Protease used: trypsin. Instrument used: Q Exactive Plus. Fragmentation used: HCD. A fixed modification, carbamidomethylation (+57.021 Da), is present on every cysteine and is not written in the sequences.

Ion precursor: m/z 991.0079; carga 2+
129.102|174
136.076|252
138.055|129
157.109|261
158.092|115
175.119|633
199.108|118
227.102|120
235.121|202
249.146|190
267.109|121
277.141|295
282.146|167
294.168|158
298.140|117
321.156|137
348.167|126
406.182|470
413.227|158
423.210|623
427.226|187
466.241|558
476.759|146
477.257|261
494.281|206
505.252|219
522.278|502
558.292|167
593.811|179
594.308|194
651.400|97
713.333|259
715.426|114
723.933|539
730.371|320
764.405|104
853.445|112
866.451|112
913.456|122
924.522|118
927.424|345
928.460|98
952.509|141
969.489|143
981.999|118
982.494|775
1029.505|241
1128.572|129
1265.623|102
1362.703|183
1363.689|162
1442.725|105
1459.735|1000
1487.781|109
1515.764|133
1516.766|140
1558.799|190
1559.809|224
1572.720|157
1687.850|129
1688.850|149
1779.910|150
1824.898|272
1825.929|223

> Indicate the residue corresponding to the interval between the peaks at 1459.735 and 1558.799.
The gap comes to 99.064. The residue that fits is valine (V), residue mass 99.068.

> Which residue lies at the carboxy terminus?
Arginine (R)

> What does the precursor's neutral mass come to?
The expression (m/z − 1.00728) × 2 evaluates to 1980.001 Da.

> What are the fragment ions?
y1 +R 175.119, y4 +GAY 466.241, y9 1029.505, y10 +V 1128.572, y11 +H 1265.623, y13 +PP 1459.735, y13^2 730.371, y14 +V 1558.799, y15 +E 1687.850, y16 +H 1824.898, b2 +RH 294.168, b3 +E 423.210, b4 +V 522.278, b7 +PPH 853.445, b8 +V 952.509, b8^2 476.759, b9^2 +Y 558.292, b10^2 +A 593.811, b13 +VTE 1515.764, y1-18 157.109, y1-17 158.092, y2-17 321.156, b2-17 277.141, b3-17 406.182, b4-17 505.252, a4 494.281, a8 924.522, a13 1487.781, precursor-18^2 981.999, precursor-17^2 982.494, int(PH) 235.121, int(HE) 267.109, int(PPHVY) 594.308, imm Y 136.076, b13 iso1 1516.766, y14 iso1 1559.809, y15 iso1 1688.850

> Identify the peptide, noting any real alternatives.
RHEVPPHVYAVTEGAYR, 99%

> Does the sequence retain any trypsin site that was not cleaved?
1 skipped, after R1.